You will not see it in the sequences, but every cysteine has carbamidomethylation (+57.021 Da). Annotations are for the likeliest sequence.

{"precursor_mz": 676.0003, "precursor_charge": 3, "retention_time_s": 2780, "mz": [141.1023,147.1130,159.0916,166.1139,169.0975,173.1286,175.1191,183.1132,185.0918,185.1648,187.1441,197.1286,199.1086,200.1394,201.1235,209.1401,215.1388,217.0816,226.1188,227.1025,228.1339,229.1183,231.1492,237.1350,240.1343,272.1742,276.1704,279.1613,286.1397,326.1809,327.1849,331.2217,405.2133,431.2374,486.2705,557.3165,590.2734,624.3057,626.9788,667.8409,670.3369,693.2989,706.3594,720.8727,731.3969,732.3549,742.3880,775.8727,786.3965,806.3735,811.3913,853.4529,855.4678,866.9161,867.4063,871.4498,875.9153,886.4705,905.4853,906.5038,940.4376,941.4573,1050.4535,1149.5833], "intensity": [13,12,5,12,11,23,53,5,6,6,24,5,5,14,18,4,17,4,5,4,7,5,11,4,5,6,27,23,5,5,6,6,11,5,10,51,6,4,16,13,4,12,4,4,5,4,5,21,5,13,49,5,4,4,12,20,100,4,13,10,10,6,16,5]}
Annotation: {"166.1139": "y2++", "173.1286": "internal-LS-CO", "175.1191": "y1", "183.1132": "internal-LS-H2O", "199.1086": "internal-PE-CO", "201.1235": "internal-LS", "217.0816": "internal-SE", "227.1025": "internal-PE", "229.1183": "internal-EV", "276.1704": "b2", "279.1613": "y4++", "331.2217": "y2", "405.2133": "b3", "486.2705": "y8++", "557.3165": "y4", "626.9788": "y16+++", "667.8409": "y11++", "732.3549": "y12++", "775.8727": "y13++", "811.3913": "y14++", "866.9161": "y15-H2O++", "867.4063": "y15-NH3++", "875.9153": "y15++"}
Top candidate: FKEASEAYEVLSDPERR (99%)
Molecular formula: C88H136N24O31 | Calculated monoisotopic mass: 2024.9803 Da | Share of listed intensity explained: 59% | Backbone bonds with an ion: 10 of 16 | Protein's organism: Myxococcus xanthus | Measured neutral mass: 2024.979 Da

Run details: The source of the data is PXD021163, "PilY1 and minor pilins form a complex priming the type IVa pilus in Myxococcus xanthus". Organism: Myxococcus xanthus DK 1622. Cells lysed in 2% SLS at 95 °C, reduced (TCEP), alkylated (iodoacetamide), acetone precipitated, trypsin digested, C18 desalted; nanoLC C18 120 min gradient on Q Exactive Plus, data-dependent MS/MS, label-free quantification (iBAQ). Sample conditions: strain: DK1622 derivative. The proteins had been digested by trypsin.